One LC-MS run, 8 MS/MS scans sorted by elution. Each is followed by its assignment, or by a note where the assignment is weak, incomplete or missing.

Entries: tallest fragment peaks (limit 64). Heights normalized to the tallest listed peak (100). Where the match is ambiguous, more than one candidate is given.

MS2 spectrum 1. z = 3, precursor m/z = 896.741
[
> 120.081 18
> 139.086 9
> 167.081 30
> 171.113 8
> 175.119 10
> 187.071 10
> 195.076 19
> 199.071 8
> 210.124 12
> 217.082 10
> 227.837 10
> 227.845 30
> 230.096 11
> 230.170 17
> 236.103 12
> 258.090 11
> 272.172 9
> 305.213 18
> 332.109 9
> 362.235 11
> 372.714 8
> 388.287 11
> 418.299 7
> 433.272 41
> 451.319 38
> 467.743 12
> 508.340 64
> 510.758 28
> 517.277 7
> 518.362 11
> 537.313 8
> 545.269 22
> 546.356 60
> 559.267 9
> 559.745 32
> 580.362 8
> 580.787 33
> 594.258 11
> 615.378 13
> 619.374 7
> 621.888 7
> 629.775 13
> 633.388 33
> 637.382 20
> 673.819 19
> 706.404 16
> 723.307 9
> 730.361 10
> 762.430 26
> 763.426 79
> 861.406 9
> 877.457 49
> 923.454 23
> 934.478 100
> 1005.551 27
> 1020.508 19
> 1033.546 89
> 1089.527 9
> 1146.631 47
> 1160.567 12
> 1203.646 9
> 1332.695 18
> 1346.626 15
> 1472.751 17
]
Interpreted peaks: 451.319 = y1, 508.340 = y2, 637.382 = y3, 861.406 = y5, 559.745 = y7++, 362.235 = b1, 433.272 = b2, 546.356 = b3, 633.388 = b4, 762.430 = b5, 877.457 = b6, 934.478 = b7, 1033.546 = b8, 1146.631 = b9, 1203.646 = b10, 1332.695 = b11, 619.374 = y3-H2O, 706.404 = y4-H3PO4, 763.426 = y5-H3PO4, 923.454 = y6-H3PO4, 1020.508 = y7-H3PO4, 510.758 = y7-H3PO4++, 594.258 = y8-H3PO4++, 629.775 = y9-H3PO4++, 615.378 = b4-H2O, 1472.751 = b13-H3PO4, 518.362 = a3, 1005.551 = a8, 171.113 = int(IG), 187.071 = int(GE), 199.071 = int(SE-H2O), 217.082 = int(SE), 230.096 = int(PC(cam)-CO), 258.090 = int(PC(cam)), 332.109 = int(SEN(deam)), 305.213 = whole tag
ID: (tmtpro)-GALSEN(deam)GVIGEAS(ph)PC(cam)GS(ph)EGK(tmtpro) (90%)
Elemental formula: C93[13C]14H178N24[15N]4O45P2S
Intensity explained: 72%

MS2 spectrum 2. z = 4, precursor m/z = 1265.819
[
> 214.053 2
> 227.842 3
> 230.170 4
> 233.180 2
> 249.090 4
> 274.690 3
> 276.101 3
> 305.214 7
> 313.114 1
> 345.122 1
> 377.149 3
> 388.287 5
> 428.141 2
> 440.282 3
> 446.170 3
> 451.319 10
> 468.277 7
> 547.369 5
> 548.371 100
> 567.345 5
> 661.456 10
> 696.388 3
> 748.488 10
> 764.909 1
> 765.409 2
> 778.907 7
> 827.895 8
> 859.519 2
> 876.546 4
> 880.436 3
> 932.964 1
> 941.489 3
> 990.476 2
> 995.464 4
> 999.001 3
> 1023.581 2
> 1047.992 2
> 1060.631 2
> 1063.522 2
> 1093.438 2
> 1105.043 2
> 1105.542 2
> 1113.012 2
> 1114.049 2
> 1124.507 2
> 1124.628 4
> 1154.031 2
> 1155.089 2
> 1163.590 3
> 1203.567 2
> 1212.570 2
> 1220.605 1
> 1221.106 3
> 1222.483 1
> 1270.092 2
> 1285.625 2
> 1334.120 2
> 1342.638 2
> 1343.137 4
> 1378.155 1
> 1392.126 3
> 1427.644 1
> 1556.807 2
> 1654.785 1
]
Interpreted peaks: 451.319 = y1, 548.371 = y2, 274.690 = y2++, 661.456 = y3, 748.488 = y4, 876.546 = y5, 1023.581 = y6, 1124.628 = y7, 468.277 = b1, 567.345 = b2, 696.388 = b3, 1093.438 = b6, 1222.483 = b7, 1654.785 = b8, 827.895 = b8++, 932.964 = b10++, 990.476 = b11++, 1047.992 = b12++, 1212.570 = b15++, 1334.120 = b17++, 859.519 = y5-NH3, 1060.631 = y7-CH4SO, 765.409 = b4-H3PO4, 880.436 = b5-H3PO4, 995.464 = b6-H3PO4, 1124.507 = b7-H3PO4, 1556.807 = b8-H3PO4, 778.907 = b8-H3PO4++, 941.489 = b11-H3PO4++, 999.001 = b12-H3PO4++, 1063.522 = b13-H3PO4++, 1114.049 = b14-H3PO4++, 1154.031 = b14-H2O++, 1163.590 = b15-H3PO4++, 1203.567 = b15-H2O++, 1220.605 = b16-H3PO4++, 1342.638 = b18-H3PO4++, 1378.155 = b19-H3PO4++, 440.282 = a1, 249.090 = int(TM(ox)), 276.101 = int(M(ox)Q), 377.149 = int(TM(ox)Q), 305.214 = whole tag, 1221.106 = b16-H3PO4++ 13C, 1343.137 = b18-H3PO4++ 13C
ID: (tmtpro)-YVES(ph)DDEK(tmtpro)PLDDETVNEDASNENS(ph)ENDITM(ox)QSLPK(tmtpro) isolated at M+1 (30%); else (tmtpro)-YVES(ph)DDEK(tmtpro)PLDDETVNEDAS(ph)NENSENDITM(ox)QSLPK(tmtpro) isolated at M+1 (20%); else (tmtpro)-YVES(ph)DDEK(tmtpro)PLDDETVNEDASNEN(deam)S(ph)ENDITM(ox)QSLPK(tmtpro) (15%); else (tmtpro)-YVES(ph)DDEK(tmtpro)PLDDETVNEDASNENS(ph)EN(deam)DITM(ox)QSLPK(tmtpro) (15%)

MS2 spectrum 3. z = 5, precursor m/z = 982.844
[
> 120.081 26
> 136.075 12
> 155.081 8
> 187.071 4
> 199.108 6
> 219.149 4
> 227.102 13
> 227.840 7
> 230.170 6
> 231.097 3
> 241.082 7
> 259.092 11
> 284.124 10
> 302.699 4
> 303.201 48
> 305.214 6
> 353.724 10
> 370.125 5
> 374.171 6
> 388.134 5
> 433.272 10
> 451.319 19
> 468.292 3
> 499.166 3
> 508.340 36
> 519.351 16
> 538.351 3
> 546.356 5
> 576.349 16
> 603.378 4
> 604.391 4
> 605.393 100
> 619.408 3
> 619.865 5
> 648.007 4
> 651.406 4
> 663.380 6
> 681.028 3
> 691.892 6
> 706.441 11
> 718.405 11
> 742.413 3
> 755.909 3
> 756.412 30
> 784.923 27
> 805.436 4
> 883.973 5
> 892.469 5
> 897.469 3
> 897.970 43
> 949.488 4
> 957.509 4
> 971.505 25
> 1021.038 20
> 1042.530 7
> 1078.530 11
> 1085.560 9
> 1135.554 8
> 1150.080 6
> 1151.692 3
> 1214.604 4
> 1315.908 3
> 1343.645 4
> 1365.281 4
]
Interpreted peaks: 451.319 = y1, 519.351 = y4++, 651.406 = y6++, 433.272 = b1, 546.356 = b2, 603.378 = b3, 718.405 = b4, 805.436 = b5, 892.469 = b6, 949.488 = b7, 1078.530 = b8, 1135.554 = b9, 1214.604 = b10-H2O, 1343.645 = b11-H2O, 284.124 = int(EGP), 370.125 = int(EEE-H2O), 374.171 = int(PEF), 388.134 = int(EEE), 120.081 = Imm-F, 136.075 = Imm-Y, 305.214 = whole tag
ID: (tmtpro)-QLGDSSGEGPEFVEEEEEVALRS(ph)DS(ph)EGS(ph)DYTPGK(tmtpro)K(tmtpro) (40%); else (tmtpro)-QLGDSSGEGPEFVEEEEEVALRSDS(ph)EGS(ph)DYT(ph)PGK(tmtpro)K(tmtpro) (5%); else (tmtpro)-QLGDSSGEGPEFVEEEEEVALRS(ph)DS(ph)EGSDYT(ph)PGK(tmtpro)K(tmtpro) (5%); else (tmtpro)-QLGDSSGEGPEFVEEEEEVALRS(ph)DSEGS(ph)DYT(ph)PGK(tmtpro)K(tmtpro) (5%)

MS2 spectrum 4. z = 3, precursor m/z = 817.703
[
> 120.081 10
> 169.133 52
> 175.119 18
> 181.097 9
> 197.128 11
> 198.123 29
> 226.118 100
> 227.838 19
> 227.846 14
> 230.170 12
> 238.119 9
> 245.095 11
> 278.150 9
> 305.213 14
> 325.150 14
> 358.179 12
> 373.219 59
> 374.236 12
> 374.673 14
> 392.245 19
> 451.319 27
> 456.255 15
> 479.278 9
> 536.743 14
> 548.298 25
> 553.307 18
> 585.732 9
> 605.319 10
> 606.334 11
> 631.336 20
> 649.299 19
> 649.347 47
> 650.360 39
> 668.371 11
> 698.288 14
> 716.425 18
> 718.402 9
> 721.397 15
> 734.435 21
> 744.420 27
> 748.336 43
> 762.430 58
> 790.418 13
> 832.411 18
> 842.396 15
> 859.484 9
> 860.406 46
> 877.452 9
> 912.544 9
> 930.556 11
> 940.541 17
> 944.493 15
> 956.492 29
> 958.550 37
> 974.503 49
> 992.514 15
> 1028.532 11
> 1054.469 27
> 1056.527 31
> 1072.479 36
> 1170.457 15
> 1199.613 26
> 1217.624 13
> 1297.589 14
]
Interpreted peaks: 175.119 = y1, 373.219 = y3, 748.336 = y6, 374.673 = y6++, 1170.457 = y10, 585.732 = y10++, 698.288 = y12++, 392.245 = b1, 479.278 = b2, 860.406 = b5, 1056.527 = b7, 456.255 = y4-H3PO4, 553.307 = y5-H3PO4, 650.360 = y6-H3PO4, 721.397 = y7-H3PO4, 1072.479 = y10-H3PO4, 536.743 = y10-H3PO4++, 1297.589 = y12-H3PO4, 649.299 = y12-H3PO4++, 548.298 = b3-H3PO4, 649.347 = b4-H3PO4, 762.430 = b5-H3PO4, 842.396 = b5-H2O, 859.484 = b6-H3PO4, 958.550 = b7-H3PO4, 832.411 = a5, 1028.532 = a7, 169.133 = int(PV-CO), 197.128 = int(PV), 198.123 = int(PQ-CO), 226.118 = int(PQ), 305.213 = whole tag
ID: (tmtpro)-SSS(ph)TLPVPQPSS(ph)APPT(ph)PTR (65%); else (tmtpro)-SSS(ph)TLPVPQPS(ph)SAPPT(ph)PTR (30%)

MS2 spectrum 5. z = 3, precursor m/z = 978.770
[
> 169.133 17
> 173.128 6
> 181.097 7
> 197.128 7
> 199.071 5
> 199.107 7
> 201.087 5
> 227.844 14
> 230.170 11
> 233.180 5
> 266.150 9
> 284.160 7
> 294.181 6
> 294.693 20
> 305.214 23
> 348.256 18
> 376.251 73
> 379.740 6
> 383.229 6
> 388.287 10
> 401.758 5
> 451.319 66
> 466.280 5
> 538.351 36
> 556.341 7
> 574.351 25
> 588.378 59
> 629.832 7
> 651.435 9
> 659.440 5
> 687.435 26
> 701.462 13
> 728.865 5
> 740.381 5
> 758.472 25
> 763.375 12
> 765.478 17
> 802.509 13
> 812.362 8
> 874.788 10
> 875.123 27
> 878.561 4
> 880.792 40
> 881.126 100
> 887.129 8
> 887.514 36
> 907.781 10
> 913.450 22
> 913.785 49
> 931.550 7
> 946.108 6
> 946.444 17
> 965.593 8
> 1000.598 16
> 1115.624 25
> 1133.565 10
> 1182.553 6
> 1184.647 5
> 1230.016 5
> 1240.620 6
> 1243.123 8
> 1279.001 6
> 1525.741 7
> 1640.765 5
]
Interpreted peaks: 451.319 = y1, 588.378 = y2, 294.693 = y2++, 701.462 = y3, 802.509 = y4, 401.758 = y4++, 931.550 = y5, 466.280 = y5++, 376.251 = b1, 574.351 = b3, 687.435 = b4, 758.472 = b5, 887.514 = b6, 1000.598 = b7, 1115.624 = b8, 629.832 = y8-H3PO4++, 556.341 = b3-H2O, 1184.647 = b9-H3PO4, 348.256 = a1, 659.440 = a4, 946.108 = precursor-H3PO4+++, 181.097 = int(PT-H2O), 199.107 = int(PT), 201.087 = int(AE), 383.229 = int(PTLA), 305.214 = whole tag, 946.444 = precursor-H3PO4+++ 13C
ID: (tmtpro)-APTLAELDS(ph)S(ph)ES(ph)EEETLHK(tmtpro) (98%)
Elemental formula: C103[13C]14H193N24[15N]4O52P3
Intensity explained: 50%

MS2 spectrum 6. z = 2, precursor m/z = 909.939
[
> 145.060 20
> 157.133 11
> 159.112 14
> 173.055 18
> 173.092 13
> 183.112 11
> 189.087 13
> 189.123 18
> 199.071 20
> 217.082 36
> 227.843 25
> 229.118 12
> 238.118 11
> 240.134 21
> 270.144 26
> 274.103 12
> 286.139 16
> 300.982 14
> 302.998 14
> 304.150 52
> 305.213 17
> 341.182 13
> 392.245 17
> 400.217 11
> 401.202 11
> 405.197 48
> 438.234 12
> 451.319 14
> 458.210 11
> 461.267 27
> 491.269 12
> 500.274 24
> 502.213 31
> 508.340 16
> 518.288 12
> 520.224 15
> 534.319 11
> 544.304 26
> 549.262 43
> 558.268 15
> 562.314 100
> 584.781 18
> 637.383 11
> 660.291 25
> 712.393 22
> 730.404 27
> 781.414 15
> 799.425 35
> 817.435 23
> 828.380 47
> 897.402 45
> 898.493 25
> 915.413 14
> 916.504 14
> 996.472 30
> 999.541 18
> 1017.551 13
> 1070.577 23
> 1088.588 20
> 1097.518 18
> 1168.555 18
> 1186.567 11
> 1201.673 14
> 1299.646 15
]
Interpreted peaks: 189.123 = y2, 304.150 = y3, 405.197 = y4, 520.224 = y5, 392.245 = b1, 660.291 = b3, 828.380 = b5, 915.413 = b6, 1186.567 = b9, 1299.646 = b10, 286.139 = y3-H2O, 502.213 = y5-H2O, 461.267 = b2-H3PO4, 562.314 = b3-H3PO4, 730.404 = b5-H3PO4, 817.435 = b6-H3PO4, 897.402 = b6-H2O, 916.504 = b7-H3PO4, 996.472 = b7-H2O, 1017.551 = b8-H3PO4, 1097.518 = b8-H2O, 1088.588 = b9-H3PO4, 1168.555 = b9-H2O, 1201.673 = b10-H3PO4, 145.060 = int(N(deam)G-CO), 173.055 = int(N(deam)G), 173.092 = int(TA), 189.087 = int(DT-CO), 199.071 = int(DT-H2O), 217.082 = int(DT), 229.118 = int(ID), 270.144 = int(TPA), 274.103 = int(TN(deam)G), 401.202 = int(TAID), 305.213 = whole tag
ID: (tmtpro)-SS(ph)TPASVTAIDTN(deam)GL (90%)
Elemental formula: C67[13C]7H125N16[15N]2O32P
Intensity explained: 63%

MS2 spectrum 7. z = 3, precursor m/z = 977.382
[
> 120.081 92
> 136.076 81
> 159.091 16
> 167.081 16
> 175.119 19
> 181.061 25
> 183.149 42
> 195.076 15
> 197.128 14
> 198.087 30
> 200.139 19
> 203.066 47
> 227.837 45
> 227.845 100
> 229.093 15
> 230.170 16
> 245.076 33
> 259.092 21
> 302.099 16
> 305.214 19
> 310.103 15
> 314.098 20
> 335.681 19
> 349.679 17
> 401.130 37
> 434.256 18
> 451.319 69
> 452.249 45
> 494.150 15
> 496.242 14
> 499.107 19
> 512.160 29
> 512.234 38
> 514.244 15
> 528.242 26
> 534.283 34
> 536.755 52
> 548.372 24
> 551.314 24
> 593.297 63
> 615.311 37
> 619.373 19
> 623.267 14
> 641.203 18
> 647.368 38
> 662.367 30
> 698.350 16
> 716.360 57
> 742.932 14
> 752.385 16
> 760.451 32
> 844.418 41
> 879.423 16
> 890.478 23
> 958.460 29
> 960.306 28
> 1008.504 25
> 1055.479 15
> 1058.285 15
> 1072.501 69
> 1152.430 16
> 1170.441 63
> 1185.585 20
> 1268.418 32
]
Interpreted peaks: 452.249 = b1, 615.311 = b2, 716.360 = b3, 844.418 = b4, 958.460 = b5, 1072.501 = b6, 1185.585 = b7, 203.066 = y2-H3PO4, 499.107 = y4-H3PO4, 1058.285 = y9-H3PO4, 1268.418 = y11-H3PO4, 551.314 = b2-CH4SO, 698.350 = b3-H2O, 1008.504 = b6-CH4SO, 1055.479 = b6-NH3, 302.099 = int(GED), 512.234 = int(PIGED), 136.076 = Imm-Y, 305.214 = whole tag
ID: (tmtpro)-M(ox)YTQNNIQSYPIGEDEES(ph)ES(ph)D isolated at M+1 (90%)
Elemental formula: C109[13C]7H176N26[15N]2O54P2S
Intensity explained: 33%

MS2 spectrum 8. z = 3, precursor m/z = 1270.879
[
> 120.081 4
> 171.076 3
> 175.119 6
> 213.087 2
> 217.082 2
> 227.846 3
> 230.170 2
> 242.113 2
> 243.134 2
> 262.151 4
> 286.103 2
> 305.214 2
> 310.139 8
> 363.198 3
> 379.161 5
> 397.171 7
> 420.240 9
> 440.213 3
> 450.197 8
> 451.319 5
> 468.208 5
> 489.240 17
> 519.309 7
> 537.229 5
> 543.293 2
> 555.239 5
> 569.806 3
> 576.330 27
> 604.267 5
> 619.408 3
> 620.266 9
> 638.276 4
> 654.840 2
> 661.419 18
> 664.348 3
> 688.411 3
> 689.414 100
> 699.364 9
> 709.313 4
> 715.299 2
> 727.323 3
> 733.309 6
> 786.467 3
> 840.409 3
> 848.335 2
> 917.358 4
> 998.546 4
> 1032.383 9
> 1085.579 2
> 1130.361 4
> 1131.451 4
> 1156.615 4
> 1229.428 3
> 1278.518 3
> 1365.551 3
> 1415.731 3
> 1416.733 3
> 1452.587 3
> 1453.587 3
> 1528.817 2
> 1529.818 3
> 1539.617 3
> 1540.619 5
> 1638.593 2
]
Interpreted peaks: 175.119 = y1, 262.151 = y2, 363.198 = y3, 420.240 = b1, 519.309 = b2, 576.330 = b3, 689.414 = b4, 786.467 = b5, 998.546 = b7, 1085.579 = b8, 1156.615 = b9, 1415.731 = b12, 1528.817 = b13, 489.240 = y5-H3PO4, 604.267 = y6-H3PO4, 733.309 = y7-H3PO4, 848.335 = y8-H3PO4, 1130.361 = y10-H3PO4, 1229.428 = y11-H3PO4, 661.419 = a4, 213.087 = int(PD), 217.082 = int(SE), 243.134 = int(EL), 310.139 = int(PPD), 397.171 = int(PPDS), 468.208 = int(PPDSA), 555.239 = int(PPDSAS), 120.081 = Imm-F, 305.214 = whole tag, 1416.733 = b12 13C, 1529.818 = b13 13C
ID: (tmtpro)-DVGLPPDSASTALSSELESSSFVDS(ph)DEDGS(ph)TSR isolated at M+2 (90%)
Elemental formula: C144[13C]7H241N37[15N]2O71P2
Intensity explained: 68%

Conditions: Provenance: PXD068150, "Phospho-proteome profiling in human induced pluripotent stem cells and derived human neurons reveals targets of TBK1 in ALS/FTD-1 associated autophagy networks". Species of origin: Homo sapiens. Recorded for this sample: method: TMTpro 18-plex, Orbitrap HCD MS2. Proteins were digested with trypsin. Fragmentation was done with HCD.